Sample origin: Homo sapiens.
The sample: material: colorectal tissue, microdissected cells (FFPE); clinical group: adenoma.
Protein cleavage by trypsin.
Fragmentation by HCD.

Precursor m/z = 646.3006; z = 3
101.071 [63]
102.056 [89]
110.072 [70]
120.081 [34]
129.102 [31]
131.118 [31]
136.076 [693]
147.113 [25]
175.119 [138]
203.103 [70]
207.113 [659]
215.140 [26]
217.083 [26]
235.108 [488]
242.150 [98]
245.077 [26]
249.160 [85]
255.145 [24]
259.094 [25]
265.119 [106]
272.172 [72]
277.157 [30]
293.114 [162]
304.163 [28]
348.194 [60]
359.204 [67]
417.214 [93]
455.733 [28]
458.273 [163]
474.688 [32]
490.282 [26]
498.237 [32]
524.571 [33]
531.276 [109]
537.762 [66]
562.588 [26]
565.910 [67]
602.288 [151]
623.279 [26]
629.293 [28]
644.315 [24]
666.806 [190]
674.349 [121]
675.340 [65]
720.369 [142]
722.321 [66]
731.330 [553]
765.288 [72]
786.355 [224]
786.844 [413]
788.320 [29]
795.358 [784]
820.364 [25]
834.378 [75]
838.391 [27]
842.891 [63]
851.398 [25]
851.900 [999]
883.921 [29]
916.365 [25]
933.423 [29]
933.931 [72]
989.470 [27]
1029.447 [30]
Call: AYLQEEEREN(+0.98)SEVSPR
Conf.: 0.99
Molecular formula: C80H125N23O33
Precursor error: -0.5 ppm
Matched intensity: 79%
Precursor neutral mass: 1935.880 Da
Order not shown by the fragments: R8-N10, S11-E12
Explained peaks:
101.071 [63] "Imm-Q"
102.056 [89] "Imm-E"
110.072 [70] "?"
120.081 [34] "?"
129.102 [31] "?"
131.118 [31] "?"
136.076 [693] "Imm-Y"
147.113 [25] "?"
175.119 [138] "y1"
203.103 [70] "?"
207.113 [659] "a2"
215.140 [26] "?"
217.083 [26] "internal SE"
235.108 [488] "b2"
242.150 [98] "internal LQ"
245.077 [26] "internal EN(+0.98)"
249.160 [85] "internal YL-CO"
255.145 [24] "y2-NH3"
259.094 [25] "internal EE"
265.119 [106] "?"
272.172 [72] "y2"
277.157 [30] "internal YL"
293.114 [162] "?"
304.163 [28] "?"
348.194 [60] "b3"
359.204 [67] "y3"
417.214 [93] "?"
455.733 [28] "?"
458.273 [163] "y4"
474.688 [32] "?"
490.282 [26] "?"
498.237 [32] "?"
524.571 [33] "?"
531.276 [109] "?"
537.762 [66] "y9^2"
562.588 [26] "?"
565.910 [67] "?"
602.288 [151] "y10^2"
623.279 [26] "b10-H2O^2"
629.293 [28] "?"
644.315 [24] "?"
666.806 [190] "y11^2"
674.349 [121] "y6"
675.340 [65] "?"
720.369 [142] "?"
722.321 [66] "y12-H2O^2"
731.330 [553] "y12^2"
765.288 [72] "?"
786.355 [224] "y13-H2O^2"
786.844 [413] "y13-NH3^2"
788.320 [29] "?"
795.358 [784] "y13^2"
820.364 [25] "?"
834.378 [75] "?"
838.391 [27] "?"
842.891 [63] "y14-H2O^2"
851.398 [25] "?"
851.900 [999] "y14^2"
883.921 [29] "?"
916.365 [25] "?"
933.423 [29] "y15^2"
933.931 [72] "?"
989.470 [27] "?"
1029.447 [30] "?"